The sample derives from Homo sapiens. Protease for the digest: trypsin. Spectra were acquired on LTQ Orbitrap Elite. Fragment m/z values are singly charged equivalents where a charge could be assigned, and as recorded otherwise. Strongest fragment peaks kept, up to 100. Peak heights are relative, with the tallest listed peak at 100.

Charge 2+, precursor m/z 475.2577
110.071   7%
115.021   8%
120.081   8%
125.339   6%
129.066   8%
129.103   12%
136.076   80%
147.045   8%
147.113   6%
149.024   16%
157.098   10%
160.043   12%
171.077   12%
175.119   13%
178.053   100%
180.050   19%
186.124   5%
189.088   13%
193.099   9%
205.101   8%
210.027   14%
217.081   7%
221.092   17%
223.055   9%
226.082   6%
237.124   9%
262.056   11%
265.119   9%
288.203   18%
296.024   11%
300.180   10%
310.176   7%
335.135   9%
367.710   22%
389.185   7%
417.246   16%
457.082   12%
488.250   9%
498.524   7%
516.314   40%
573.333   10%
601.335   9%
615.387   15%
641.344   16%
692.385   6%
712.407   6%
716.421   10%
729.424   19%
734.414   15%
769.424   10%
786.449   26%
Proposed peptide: YGNVVELR
Certainty: 0.99
Close rivals: none in contention
Modified residues: none; Elemental formula: C42H68N12O13; Calculated mass: 948.5029 Da; Cleavages seen: 7 of 7; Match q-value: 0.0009; Protein's organism: Homo sapiens
Assigned peaks: 175.12 (y1) | 288.20 (y2) | 417.25 (y3) | 516.31 (y4) | 615.39 (y5) | 729.42 (y6) | 786.45 (y7) | 221.09 (b2) | 335.14 (b3) | 769.42 (y7-NH3) | 193.10 (a2) | 136.08 (Imm-Y)